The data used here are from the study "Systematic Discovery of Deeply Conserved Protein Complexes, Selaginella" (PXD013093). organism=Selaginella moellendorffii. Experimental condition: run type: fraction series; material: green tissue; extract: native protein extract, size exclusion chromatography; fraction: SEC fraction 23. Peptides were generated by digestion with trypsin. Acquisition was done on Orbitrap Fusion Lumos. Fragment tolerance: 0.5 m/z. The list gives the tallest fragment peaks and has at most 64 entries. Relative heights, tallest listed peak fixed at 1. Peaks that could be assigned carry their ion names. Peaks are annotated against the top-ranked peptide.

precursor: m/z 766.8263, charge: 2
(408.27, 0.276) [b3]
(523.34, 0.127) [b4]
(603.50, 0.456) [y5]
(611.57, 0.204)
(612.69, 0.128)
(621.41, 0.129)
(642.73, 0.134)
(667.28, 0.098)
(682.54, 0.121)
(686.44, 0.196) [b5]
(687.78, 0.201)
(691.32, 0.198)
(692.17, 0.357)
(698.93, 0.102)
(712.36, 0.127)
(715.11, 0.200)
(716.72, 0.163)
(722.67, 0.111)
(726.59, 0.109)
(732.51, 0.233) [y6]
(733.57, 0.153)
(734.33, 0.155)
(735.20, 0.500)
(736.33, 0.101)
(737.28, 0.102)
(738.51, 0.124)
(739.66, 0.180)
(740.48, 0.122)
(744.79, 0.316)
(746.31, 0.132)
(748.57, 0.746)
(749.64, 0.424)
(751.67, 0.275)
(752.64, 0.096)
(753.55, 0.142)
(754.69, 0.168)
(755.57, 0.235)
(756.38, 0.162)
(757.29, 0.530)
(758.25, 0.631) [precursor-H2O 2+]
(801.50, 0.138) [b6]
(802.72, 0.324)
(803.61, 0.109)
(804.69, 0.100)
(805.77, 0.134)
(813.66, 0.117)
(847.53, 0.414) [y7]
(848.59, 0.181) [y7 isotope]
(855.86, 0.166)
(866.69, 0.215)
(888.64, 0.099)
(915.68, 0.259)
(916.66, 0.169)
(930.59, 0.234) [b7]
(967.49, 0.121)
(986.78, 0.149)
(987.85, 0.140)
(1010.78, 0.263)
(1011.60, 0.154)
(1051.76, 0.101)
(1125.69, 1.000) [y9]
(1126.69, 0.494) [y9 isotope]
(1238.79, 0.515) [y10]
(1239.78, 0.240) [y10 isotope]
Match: M(ox)FIDYDEPETEK, confident, 99%
Modified residues: oxidation on M1 | Formula: C67H97N13O26S | Theoretical neutral mass: 1531.6388 Da | Intensity explained: 35% | Cleavages seen: 6 of 11 | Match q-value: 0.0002 | Protein match: Aconitate hydratase (SELMODRAFT_133937, D8T7Z2) | Species: Selaginella moellendorffii | Neutral mass: 1531.638 Da | Order not fixed by the main ion series: M1-F2, P8-K12